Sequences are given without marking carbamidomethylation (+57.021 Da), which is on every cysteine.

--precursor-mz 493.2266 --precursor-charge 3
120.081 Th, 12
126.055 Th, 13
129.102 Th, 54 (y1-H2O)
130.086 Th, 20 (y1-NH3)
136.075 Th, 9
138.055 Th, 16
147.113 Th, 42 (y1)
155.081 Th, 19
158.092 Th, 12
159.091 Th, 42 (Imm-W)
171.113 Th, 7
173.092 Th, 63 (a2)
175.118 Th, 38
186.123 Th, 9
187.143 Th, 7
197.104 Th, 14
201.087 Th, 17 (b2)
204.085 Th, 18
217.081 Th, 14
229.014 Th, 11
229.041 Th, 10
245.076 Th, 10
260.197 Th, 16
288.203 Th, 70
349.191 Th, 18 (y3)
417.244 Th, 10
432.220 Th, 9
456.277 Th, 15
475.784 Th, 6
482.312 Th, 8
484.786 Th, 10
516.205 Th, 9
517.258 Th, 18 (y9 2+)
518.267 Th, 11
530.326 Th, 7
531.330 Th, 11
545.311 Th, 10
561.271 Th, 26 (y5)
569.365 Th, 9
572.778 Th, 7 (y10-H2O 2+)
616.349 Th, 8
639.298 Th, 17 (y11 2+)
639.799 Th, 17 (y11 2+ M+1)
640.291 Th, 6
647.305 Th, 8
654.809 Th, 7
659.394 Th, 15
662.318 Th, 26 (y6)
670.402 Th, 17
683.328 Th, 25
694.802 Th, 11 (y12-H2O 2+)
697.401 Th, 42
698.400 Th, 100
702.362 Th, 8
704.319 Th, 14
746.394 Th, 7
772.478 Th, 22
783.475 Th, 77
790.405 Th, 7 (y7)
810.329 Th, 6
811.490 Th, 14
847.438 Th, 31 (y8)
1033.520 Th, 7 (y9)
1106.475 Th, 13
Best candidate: AEDEWGKTPDAMK (confidence 99%)
Modifications: none | Formula: C63H96N16O23S | Calculated mass: 1476.6555 Da | Precursor error: +1.7 ppm | Explained intensity: 34% | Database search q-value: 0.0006 | Observed mass: 1476.658 Da | Cleavage: one end was not made by the enzyme

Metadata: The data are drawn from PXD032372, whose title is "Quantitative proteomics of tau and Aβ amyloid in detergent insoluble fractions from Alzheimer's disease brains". The sample is from Homo sapiens. The peptides result from digestion with trypsin. The fragmentation method was HCD, and the measurements were made on Orbitrap Eclipse.